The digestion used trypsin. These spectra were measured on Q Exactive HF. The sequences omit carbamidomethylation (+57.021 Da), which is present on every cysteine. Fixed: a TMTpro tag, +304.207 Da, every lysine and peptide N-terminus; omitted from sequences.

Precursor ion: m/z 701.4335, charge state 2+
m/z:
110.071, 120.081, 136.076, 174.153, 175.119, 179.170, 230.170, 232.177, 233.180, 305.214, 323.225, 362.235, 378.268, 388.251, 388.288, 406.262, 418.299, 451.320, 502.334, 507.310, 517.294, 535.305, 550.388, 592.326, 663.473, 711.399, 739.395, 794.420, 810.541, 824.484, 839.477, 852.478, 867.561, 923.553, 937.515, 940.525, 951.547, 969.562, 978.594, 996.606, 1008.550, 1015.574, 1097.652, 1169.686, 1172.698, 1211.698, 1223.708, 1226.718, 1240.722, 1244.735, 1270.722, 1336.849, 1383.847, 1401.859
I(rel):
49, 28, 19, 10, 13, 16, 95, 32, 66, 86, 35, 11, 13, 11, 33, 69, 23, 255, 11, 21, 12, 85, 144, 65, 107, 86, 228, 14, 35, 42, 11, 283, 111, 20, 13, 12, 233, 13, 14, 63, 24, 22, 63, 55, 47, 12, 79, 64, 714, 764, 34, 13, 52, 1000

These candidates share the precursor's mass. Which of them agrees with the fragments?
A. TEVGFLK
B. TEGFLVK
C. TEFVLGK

B (TEGFLVK). Count of matched b and y ions: 6 for A, 12 for B and 6 for C.

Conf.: high, 99%
Fragment matches: 120.081: imm F, 305.214: intact tag, 378.268: a1, 406.262: b1, 451.320: y1, 507.310: a2, 517.294: b2-H2O, 535.305: b2, 550.388: y2, 592.326: b3, 663.473: y3, 711.399: a4, 739.395: b4, 810.541: y4, 824.484: a5, 852.478: b5, 867.561: y5, 923.553: a6, 951.547: b6, 978.594: y6-H2O, 996.606: y6, 1401.859: parent